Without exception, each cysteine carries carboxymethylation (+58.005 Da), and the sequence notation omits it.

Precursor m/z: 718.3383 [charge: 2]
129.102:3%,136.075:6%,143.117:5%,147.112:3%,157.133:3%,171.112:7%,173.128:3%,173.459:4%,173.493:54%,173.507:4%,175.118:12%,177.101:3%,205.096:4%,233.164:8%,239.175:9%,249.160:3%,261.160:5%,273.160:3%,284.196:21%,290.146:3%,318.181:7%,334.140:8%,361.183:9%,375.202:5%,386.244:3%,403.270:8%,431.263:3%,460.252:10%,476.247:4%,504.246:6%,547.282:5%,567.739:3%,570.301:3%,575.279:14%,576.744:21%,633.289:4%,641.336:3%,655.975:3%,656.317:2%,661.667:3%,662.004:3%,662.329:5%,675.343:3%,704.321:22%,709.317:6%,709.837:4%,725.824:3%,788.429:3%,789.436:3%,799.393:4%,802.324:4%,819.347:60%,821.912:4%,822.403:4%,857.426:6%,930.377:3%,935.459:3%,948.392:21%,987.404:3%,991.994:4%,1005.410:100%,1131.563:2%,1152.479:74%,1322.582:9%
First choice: IGIFGEN[+0.9840]EDVADR
Estimated confidence: 99%
Error: -0.4 ppm | Intensity explained: 71% | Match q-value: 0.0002
Fragment assignments: 143.117 a2, 171.112 b2, 175.118 y1, 177.101 internal FG-CO, 205.096 internal FG, 233.164 internal IF-CO, 261.160 internal IF, 284.196 b3, 290.146 y2, 318.181 internal GIF, 334.140 internal FGE, 361.183 y3, 375.202 internal GIFG, 403.270 a4, 431.263 b4, 460.252 y4, 567.739 y10-H2O²⁺, 575.279 y5, 576.744 y10²⁺, 633.289 y11²⁺, 704.321 y6, 802.324 y7-NH3, 819.347 y7, 930.377 y8-H2O, 948.392 y8, 987.404 y9-H2O, 1005.410 y9, 1152.479 y10, 1322.582 y12

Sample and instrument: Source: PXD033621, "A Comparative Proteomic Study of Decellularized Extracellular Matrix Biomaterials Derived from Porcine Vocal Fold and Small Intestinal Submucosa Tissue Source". Species: Sus scrofa. Digestion: trypsin. Analysis was carried out on Orbitrap Fusion.